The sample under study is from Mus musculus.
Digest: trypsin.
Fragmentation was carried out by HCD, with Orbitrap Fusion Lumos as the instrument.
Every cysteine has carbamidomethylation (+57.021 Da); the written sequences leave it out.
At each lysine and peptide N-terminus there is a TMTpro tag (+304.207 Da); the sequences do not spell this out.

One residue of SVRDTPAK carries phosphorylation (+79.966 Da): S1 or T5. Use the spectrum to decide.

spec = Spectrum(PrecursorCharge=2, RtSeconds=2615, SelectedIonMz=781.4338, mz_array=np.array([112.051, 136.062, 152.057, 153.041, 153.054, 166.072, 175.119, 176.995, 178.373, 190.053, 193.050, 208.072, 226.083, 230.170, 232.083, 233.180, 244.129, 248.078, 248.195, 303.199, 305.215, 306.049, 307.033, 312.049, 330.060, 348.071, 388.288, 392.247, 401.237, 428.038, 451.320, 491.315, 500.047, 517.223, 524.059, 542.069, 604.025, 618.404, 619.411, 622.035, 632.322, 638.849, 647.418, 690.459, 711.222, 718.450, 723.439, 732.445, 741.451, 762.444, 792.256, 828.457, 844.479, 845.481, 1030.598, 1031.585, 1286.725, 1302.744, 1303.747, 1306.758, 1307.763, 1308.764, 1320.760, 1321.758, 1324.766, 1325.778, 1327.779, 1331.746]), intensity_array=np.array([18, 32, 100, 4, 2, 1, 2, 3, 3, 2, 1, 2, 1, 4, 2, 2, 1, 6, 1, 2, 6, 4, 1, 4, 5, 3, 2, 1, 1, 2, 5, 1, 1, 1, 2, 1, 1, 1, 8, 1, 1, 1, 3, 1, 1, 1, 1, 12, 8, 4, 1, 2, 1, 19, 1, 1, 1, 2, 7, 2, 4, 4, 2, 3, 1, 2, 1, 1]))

A modification at T5 accounts for b1 at 392.247, b3 at 647.418 and b4 at 762.444, whereas one at S1 does not. The answer is T5, corresponding to SVRDT[Phospho]PAK.

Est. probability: 99%
Peak labels: 305.215 (whole tag), 392.247 (b1), 451.320 (y1), 491.315 (b2), 619.411 (y3), 647.418 (b3), 732.445 (p-98^2+), 762.444 (b4), 845.481 (b5-98)